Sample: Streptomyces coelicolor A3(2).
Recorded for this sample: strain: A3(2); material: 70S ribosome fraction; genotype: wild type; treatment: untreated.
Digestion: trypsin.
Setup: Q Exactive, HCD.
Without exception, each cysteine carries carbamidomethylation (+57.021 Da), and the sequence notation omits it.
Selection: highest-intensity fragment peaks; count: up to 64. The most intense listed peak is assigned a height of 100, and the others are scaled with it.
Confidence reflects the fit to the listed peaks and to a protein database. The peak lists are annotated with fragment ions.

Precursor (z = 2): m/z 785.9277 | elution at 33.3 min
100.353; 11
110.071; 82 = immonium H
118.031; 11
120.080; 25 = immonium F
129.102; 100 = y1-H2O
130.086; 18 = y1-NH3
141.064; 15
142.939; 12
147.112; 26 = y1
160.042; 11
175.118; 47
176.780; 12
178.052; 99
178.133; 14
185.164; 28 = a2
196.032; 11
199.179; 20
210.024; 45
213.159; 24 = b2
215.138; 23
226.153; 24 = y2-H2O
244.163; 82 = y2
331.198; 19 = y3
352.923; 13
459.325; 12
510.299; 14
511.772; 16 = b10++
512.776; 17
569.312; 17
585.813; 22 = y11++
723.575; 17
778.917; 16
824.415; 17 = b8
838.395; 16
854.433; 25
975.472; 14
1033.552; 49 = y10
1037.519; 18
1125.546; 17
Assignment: IVSTHGTQVVAFSPK
Certainty: confident, 99%
Modifications: none
Chemical formula: C71H115N19O21
Theoretical neutral mass: 1569.8515 Da
Mass error: -6.8 ppm
Share of listed intensity explained: 50%
From protein: Secreted protein (SCO3966, Q93J40)
Residues: 172-186
Observed mass: 1569.841 Da
Residues the ladder does not order: I1-V2, S3-T4, G6-Q8, A11-F12